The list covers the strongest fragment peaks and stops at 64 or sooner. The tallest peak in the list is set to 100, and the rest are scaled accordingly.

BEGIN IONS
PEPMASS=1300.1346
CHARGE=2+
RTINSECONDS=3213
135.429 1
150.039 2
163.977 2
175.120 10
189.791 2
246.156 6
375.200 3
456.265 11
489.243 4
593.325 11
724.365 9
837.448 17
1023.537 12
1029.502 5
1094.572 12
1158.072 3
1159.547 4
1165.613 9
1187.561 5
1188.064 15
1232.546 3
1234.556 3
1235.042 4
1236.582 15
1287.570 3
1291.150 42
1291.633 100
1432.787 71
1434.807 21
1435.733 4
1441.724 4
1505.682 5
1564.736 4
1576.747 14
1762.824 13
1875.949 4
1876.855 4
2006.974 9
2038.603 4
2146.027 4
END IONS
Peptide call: KPMVHMLWAAFEEQQGNINEAR
Reliability: high
Formula: C114H175N33O33S2
Matched intensity: 63%
Protein match: Pre-mRNA-processing factor 39 (PRPF39, Q86UA1)
Residues: 420-441
Measured neutral mass: 2598.255 Da
Residues whose order the peaks leave open: K1-P2, M3-V4, F11-E12, Q14-I18
Fragment ions:
1291.633  precursor-NH3^2
1291.150  precursor-H2O^2
837.448  b7
1576.747  y14
1762.824  y15
1023.537  b8
1094.572  b9
456.265  b4
593.325  b5
175.120  y1
1165.613  b10
2006.974  y17
724.365  b6
246.156  y2
1505.682  y13
1187.561  y20^2
1029.502  y9
489.243  y4
1441.724  b12
375.200  y3

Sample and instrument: The specimen is from Homo sapiens. The digesting enzyme was trypsin. The spectra were recorded with HCD fragmentation.